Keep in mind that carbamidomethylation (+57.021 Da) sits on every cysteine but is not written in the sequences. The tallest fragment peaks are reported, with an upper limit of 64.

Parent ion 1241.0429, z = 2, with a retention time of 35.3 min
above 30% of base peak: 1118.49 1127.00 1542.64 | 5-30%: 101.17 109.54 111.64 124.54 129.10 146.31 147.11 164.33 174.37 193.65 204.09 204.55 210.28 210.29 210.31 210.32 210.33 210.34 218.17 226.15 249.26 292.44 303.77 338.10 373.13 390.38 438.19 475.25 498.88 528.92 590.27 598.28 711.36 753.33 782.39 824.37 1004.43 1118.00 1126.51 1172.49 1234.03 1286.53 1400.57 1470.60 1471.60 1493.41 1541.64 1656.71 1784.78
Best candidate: NDPKNEEIAANNSMEAYDEAQK (highly likely, 90%)
PTMs: none; Formula: C101H157N29O42S; Calculated monoisotopic mass: 2480.0762 Da; Explained intensity: 22%; Bond coverage: 8 of 21; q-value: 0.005; Stretches of unproven order: N1-D2, P3-I8, A10-E15, E19-Q21
What each peak is:
y1-H2O	129.10
y1	147.11
b4-NH3	438.19
y4	475.25
y5	590.27
y6	753.33
y7	824.37
y20-NH3²⁺	1118.00
y20²⁺	1126.51
y13	1470.60
y13 M+1	1471.60
y14	1541.64

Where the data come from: Source organism: Actinia fragacea. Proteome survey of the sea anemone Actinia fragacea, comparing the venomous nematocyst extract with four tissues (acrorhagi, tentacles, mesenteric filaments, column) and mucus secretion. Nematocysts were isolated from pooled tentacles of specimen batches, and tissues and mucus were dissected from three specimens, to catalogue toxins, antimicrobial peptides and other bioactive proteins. The sample: material: nematocysts; extract: SDT buffer protein extract, trypsin digest. Protein digestion was performed with trypsin. Instrument of acquisition: Q Exactive HF.